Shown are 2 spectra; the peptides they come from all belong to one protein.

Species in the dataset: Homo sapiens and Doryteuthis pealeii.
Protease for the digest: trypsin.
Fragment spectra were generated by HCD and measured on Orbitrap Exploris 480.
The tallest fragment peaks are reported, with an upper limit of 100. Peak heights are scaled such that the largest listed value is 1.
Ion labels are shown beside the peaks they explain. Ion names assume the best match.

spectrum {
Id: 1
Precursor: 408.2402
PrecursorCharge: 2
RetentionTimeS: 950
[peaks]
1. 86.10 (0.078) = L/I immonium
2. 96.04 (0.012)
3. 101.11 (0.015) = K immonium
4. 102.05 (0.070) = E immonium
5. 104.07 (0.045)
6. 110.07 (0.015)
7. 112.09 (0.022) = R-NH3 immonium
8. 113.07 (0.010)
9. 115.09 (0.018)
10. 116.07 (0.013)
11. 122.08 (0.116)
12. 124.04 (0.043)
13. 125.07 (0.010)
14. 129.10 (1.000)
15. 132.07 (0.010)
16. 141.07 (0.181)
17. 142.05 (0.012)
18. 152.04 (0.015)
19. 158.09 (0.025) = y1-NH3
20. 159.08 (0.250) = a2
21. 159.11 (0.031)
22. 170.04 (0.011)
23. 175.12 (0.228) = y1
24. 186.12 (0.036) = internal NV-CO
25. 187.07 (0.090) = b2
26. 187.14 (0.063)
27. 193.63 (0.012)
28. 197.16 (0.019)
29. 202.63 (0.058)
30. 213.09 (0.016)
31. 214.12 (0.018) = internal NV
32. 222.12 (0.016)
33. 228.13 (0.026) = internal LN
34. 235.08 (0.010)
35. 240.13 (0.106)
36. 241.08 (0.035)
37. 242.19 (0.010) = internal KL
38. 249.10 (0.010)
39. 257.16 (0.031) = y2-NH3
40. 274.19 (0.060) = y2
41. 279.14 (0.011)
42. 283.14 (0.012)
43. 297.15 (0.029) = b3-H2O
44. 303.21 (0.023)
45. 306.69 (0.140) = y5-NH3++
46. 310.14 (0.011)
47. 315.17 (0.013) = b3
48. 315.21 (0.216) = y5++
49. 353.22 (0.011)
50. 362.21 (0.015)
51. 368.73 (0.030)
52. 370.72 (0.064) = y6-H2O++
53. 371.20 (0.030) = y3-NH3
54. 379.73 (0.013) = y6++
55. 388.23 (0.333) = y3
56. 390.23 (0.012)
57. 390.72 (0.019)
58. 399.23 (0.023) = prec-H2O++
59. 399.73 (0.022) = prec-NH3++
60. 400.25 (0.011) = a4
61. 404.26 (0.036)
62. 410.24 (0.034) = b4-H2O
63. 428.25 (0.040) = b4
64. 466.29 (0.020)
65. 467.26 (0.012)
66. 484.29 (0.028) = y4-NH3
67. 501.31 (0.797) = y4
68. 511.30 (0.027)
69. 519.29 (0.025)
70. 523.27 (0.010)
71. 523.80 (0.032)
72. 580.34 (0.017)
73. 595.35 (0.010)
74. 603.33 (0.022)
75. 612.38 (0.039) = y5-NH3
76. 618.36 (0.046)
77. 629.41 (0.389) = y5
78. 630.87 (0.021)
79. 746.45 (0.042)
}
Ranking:
1) GEKLNVR - 99%

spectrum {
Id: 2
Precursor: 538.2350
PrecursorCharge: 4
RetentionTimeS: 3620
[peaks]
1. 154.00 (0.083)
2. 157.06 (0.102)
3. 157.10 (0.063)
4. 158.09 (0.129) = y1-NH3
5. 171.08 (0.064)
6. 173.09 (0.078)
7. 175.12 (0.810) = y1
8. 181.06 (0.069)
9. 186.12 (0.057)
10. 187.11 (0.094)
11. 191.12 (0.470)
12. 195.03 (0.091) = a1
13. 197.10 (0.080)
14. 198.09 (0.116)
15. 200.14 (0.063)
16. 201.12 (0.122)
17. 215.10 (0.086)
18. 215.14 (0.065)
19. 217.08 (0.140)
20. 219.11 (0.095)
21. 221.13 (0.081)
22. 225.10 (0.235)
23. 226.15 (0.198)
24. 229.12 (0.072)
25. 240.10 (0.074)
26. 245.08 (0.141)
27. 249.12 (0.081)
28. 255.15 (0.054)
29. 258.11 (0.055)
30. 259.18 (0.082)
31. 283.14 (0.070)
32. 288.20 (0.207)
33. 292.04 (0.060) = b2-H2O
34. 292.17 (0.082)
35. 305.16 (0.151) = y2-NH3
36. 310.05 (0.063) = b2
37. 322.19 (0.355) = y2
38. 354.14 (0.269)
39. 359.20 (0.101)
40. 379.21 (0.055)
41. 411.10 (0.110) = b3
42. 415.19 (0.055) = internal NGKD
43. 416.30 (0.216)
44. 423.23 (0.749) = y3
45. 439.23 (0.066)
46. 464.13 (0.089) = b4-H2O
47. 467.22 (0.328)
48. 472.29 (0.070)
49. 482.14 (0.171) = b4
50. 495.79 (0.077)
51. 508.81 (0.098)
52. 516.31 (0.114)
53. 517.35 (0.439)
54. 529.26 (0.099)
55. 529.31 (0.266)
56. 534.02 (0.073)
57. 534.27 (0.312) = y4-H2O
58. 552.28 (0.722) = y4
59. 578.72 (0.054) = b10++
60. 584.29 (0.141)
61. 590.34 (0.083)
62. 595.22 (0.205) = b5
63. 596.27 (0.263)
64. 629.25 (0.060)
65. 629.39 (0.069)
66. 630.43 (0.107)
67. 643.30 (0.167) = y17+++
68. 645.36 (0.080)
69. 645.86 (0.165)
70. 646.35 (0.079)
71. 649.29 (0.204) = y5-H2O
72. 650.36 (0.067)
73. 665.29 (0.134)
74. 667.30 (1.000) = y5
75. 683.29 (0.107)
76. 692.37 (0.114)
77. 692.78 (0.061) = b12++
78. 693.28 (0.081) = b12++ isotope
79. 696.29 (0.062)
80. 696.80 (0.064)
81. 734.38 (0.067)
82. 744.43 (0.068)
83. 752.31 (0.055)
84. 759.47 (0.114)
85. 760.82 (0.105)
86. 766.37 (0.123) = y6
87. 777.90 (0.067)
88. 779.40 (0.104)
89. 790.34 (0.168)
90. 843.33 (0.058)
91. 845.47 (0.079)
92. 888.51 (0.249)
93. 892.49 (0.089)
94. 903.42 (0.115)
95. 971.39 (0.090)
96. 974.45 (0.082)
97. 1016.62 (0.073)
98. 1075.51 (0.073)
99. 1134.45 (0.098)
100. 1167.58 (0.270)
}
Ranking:
1) C(+119.00)STALM(+15.99)NGKDLDVDETFR - 90%

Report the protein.
Sodium/potassium-transporting ATPase subunit alpha (A4LAB2, Doryteuthis pealeii).

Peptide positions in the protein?
GEKLNVR (180-186), CSTALMNGKDLDVDETFR (523-540).

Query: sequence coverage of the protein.
The sequence coverage is 25 of 1028 residues, equal to 2%.